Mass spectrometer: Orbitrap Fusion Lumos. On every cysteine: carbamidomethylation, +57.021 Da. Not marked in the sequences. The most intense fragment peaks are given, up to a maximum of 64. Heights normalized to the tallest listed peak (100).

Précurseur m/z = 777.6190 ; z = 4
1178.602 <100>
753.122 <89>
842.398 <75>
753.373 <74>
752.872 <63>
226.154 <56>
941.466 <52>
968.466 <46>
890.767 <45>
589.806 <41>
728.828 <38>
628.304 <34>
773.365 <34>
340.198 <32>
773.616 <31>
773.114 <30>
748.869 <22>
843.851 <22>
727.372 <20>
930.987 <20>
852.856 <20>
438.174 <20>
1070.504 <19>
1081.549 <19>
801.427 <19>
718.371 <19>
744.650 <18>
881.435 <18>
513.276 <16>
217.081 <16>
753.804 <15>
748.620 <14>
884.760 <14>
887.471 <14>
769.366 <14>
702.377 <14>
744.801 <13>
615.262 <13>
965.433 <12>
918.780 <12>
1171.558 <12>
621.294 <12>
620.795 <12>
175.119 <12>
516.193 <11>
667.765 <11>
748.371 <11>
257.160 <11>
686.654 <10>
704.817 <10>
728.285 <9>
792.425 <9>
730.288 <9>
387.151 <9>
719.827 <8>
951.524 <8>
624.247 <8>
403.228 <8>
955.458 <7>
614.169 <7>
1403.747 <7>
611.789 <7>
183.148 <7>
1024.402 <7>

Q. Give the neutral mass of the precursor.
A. Applying (m/z − 1.00728) × 4 yields 3106.447 Da.

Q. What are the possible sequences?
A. KQT(ph)PTEEESHSATPTPKPLSYSEVVER, probability 0.95

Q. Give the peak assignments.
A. 175.119 = y1+, 217.081 = internal-ES, 226.154 = internal-PK, 257.160 = b2+, 340.198 = b3-H3PO4+, 403.228 = y3+, 438.174 = b3+, 589.806 = y10++, 624.247 = b10++, 667.765 = b11++, 702.377 = y12++, 704.817 = b13-H3PO4++, 718.371 = y6+, 744.801 = b13-H2O++, 753.122 = parent-H3PO4++++, 753.373 = parent-H3PO4++++ M+1, 753.804 = b13++, 773.114 = parent-H2O++++, 773.365 = parent-NH3++++, 773.616 = parent-NH3++++ M+1, 792.425 = y14-H2O++, 801.427 = y14++, 843.851 = b15-H2O++, 852.856 = b15++, 881.435 = y7+, 887.471 = y16++, 890.767 = y24+++, 930.987 = y17++, 965.433 = b17++, 968.466 = y8+, 1070.504 = b19++, 1081.549 = y9+, 1178.602 = y10+, 1403.747 = y12+

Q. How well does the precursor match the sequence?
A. We calculate m/z 777.6197, so the error is -0.9 ppm.

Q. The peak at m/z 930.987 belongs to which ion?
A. Ion: y17++. m/z: 930.987. Corresponds to the last 17 residues (SATPTPKPLSYSEVVER), charge 2+.